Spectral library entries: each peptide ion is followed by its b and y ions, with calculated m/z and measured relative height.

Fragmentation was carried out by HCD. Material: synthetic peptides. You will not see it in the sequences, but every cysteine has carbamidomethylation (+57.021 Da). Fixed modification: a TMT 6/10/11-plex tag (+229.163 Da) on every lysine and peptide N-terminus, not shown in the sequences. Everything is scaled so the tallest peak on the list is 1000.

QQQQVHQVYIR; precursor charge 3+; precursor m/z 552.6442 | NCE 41
175.119 (620)(y1) 288.203 (110)(y2) 358.229 (590)(b1) 408.230 (160)(y6^2) 451.266 (250)(y3)
486.287 (850)(b2) 489.770 (180)(b6^2) 550.335 (530)(y4) 553.799 (190)(b7^2) 603.333 (60)(b8^2)
614.346 (770)(b3) 678.393 (870)(y5) 741.407 (50)(b10^2) 742.405 (1000)(b4) 815.452 (780)(y6)
841.473 (400)(b5) 914.521 (180)(y7) 978.532 (30)(b6) 1042.579 (90)(y8) 1170.638 (30)(y9)
1298.696 (20)(y10)

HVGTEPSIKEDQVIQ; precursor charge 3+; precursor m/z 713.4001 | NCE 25
147.076 (460)(y1) 260.160 (400)(y2) 312.687 (10)(b4^2) 359.229 (20)(y3) 367.229 (30)(b1)
377.208 (110)(b5^2) 425.735 (40)(b6^2) 466.298 (30)(b2) 469.251 (40)(b7^2) 487.287 (10)(y4)
523.319 (10)(b3) 525.793 (30)(b8^2) 624.367 (30)(b4) 693.396 (70)(y10^2) 704.422 (180)(b9^2)
753.409 (170)(b5) 768.943 (90)(b10^2) 826.456 (180)(b11^2) 890.486 (450)(b12^2) 940.020 (1000)(b13^2)
996.562 (550)(b14^2) 1088.615 (20)(y7)

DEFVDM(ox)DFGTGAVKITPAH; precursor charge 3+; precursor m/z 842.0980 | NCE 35
156.077 (1000)(y1) 227.114 (140)(y2) 324.167 (510)(y3) 345.197 (110)(b1) 425.214 (110)(y4)
448.282 (10)(y6^2) 474.240 (150)(b2) 538.298 (20)(y5) 561.845 (30)(y9^2) 612.369 (20)(y10^2)
621.308 (240)(b3) 640.880 (20)(y11^2) 714.414 (20)(y12^2) 720.377 (230)(b4) 835.404 (280)(b5)
895.556 (50)(y6) 982.439 (20)(b6) 993.998 (60)(b14^2) 1050.540 (30)(b15^2) 1065.662 (10)(y8)
1097.466 (100)(b7) 1101.064 (40)(b16^2) 1122.683 (40)(y9) 1185.109 (20)(b18^2) 1223.731 (10)(y10)
1280.752 (20)(y11) 1301.556 (10)(b9)

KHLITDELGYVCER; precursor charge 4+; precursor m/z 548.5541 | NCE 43
175.119 (660)(y1) 242.167 (20)(b2^3) 279.862 (10)(b3^3) 282.134 (20)(y4^2) 294.218 (90)(b1^2)
304.162 (70)(y2) 317.557 (10)(b4^3) 362.747 (710)(b2^2) 389.581 (40)(b6^3) 419.289 (800)(b3^2)
464.192 (380)(y3) 475.831 (320)(b4^2) 526.355 (110)(b5^2) 563.261 (400)(y4) 583.869 (1000)(b6^2)
648.390 (320)(b7^2) 704.932 (30)(b8^2) 724.487 (30)(b2) 726.324 (110)(y5) 733.443 (40)(b9^2)
783.345 (360)(y6) 896.429 (20)(y7)

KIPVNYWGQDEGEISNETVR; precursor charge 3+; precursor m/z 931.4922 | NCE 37
175.119 (180)(y1) 274.187 (30)(y2) 294.218 (170)(b1^2) 350.760 (350)(b2^2) 375.235 (110)(y3)
399.286 (80)(b3^2) 448.820 (270)(b4^2) 474.243 (20)(y8^2) 504.278 (50)(y4) 505.842 (1000)(b5^2)
587.373 (390)(b6^2) 587.428 (150)(b1) 618.321 (40)(y5) 680.413 (100)(b7^2) 700.512 (270)(b2)
705.353 (170)(y6) 708.924 (110)(b8^2) 772.953 (40)(b9^2) 797.565 (10)(b3) 818.437 (160)(y7)
830.467 (90)(b10^2) 894.988 (20)(b11^2) 896.633 (70)(b4) 923.499 (20)(b12^2) 947.479 (40)(y8)
988.020 (30)(b13^2) 1004.501 (170)(y9) 1010.676 (120)(b5) 1133.543 (170)(y10) 1173.740 (50)(b6)
1248.570 (120)(y11) 1376.629 (30)(y12) 1433.650 (130)(y13) 1619.730 (20)(y14)

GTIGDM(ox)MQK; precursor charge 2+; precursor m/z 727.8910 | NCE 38
287.192 (182)(b1) 376.276 (500)(y1) 388.239 (409)(b2) 501.323 (318)(b3) 504.334 (273)(y2)
558.345 (136)(b4) 635.375 (182)(y3) 673.372 (1000)(b5) 782.410 (91)(y4) 954.459 (45)(y6)

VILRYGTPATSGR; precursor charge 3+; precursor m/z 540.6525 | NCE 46
175.119 (640)(y1) 232.140 (100)(y2) 294.659 (150)(y6^2) 319.172 (150)(y3) 329.239 (780)(b1)
356.258 (200)(b4^2) 420.220 (310)(y4) 437.789 (10)(b5^2) 442.323 (1000)(b2) 466.300 (50)(b6^2)
491.257 (430)(y5) 516.824 (320)(b7^2) 533.275 (30)(y10^2) 555.407 (390)(b3) 565.350 (60)(b8^2)
588.310 (840)(y6) 589.817 (40)(y11^2) 600.869 (130)(b9^2) 646.359 (80)(y12^2) 651.393 (40)(b10^2)
689.358 (70)(y7) 694.909 (20)(b11^2) 723.419 (80)(b12^2) 746.379 (250)(y8) 909.442 (240)(y9)